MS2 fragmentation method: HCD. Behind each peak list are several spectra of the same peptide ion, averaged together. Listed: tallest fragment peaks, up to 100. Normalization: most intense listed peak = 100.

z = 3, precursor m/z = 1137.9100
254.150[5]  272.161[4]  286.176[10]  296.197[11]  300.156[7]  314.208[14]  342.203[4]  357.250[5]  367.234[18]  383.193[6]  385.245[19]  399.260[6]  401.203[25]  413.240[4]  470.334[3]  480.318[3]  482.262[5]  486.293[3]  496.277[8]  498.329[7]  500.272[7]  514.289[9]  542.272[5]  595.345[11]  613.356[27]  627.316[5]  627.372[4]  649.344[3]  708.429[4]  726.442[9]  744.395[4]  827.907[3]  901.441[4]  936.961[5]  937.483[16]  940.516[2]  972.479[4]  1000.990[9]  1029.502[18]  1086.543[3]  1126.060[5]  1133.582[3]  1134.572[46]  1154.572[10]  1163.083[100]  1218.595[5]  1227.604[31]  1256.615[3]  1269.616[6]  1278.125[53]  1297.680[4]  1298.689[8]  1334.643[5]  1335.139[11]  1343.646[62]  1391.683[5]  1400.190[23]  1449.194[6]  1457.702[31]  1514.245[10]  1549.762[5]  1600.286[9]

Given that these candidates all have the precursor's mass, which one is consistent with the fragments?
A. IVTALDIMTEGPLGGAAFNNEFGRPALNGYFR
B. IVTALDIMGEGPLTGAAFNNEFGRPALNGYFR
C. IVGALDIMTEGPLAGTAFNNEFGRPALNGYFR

Which one? A, IVTALDIMTEGPLGGAAFNNEFGRPALNGYFR. For the b and y ions, the match counts are 25 for A, 21 for B and 8 for C.

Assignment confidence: firm
Fragment annotation: int. VTA-H2O = 254.150, int. VTA = 272.161, int. TAL = 286.176, b3-H2O = 296.197, int. ALD = 300.156, b3 = 314.208, int. LDI = 342.203, a4 = 357.250, b4-H2O = 367.234, b4 = 385.245, int. TALD = 401.203, int. ALDI = 413.240, a5 = 470.334, b5-H2O = 480.318, b5 = 498.329, y4 = 542.272, b6-H2O = 595.345, b6 = 613.356, y11^2 = 649.344, b7-H2O = 708.429, b7 = 726.442, y14^2 = 827.907, y15^2 = 901.441, y16^2 = 936.961, y8 = 937.483, b9-H2O = 940.516, y17^2 = 972.479, y18^2 = 1000.990, y19^2 = 1029.502, y21-NH3^2 = 1126.060, y10-NH3 = 1133.582, y21^2 = 1134.572, y22-NH3^2 = 1154.572, y22^2 = 1163.083, y23-H2O^2 = 1218.595, y23^2 = 1227.604, y24-NH3^2 = 1269.616, y24^2 = 1278.125, y11 = 1297.680, y25-H2O^2 = 1334.643, y25-NH3^2 = 1335.139, y25^2 = 1343.646, y26-NH3^2 = 1391.683, y26^2 = 1400.190, y27-NH3^2 = 1449.194, y27^2 = 1457.702, y28^2 = 1514.245, y29^2 = 1549.762, y30^2 = 1600.286